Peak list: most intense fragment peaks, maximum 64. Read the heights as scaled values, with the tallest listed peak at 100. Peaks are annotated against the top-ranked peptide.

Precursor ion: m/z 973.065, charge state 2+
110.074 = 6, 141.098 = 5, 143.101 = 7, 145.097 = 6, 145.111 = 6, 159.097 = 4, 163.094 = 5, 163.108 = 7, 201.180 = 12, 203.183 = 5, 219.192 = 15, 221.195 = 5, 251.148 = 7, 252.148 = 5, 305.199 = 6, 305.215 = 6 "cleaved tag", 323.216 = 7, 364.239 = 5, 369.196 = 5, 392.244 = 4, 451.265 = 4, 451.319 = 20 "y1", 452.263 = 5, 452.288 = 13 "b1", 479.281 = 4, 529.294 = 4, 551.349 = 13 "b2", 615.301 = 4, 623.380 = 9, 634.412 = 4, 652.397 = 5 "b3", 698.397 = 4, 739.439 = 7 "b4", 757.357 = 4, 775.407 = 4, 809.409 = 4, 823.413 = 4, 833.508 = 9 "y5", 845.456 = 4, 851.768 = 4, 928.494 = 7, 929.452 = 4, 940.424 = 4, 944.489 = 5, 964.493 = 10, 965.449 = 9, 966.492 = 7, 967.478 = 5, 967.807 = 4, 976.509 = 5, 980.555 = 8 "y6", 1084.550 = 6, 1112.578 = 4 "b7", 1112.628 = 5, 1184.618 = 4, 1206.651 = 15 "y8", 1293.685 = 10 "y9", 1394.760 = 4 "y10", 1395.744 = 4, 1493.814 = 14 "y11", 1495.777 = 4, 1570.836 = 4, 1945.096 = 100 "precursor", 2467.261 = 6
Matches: {"[+304.2054]-FVTSPEFPLGDK[+304.2054]": 0.99}
Formula: C77[13C]14H141N19[15N]2O25 | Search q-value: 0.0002 | Taxon: Arachis hypogaea | Observed mass: 1944.115 Da

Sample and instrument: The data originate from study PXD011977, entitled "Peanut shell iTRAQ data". The analysed material came from Arachis hypogaea. Sample conditions: run type: fraction series; material: shell; extract: high-pH reversed-phase peptide fraction; itraq channels: mixed treatment conditions. The peptides result from digestion with trypsin. Spectrometer: TripleTOF 5600.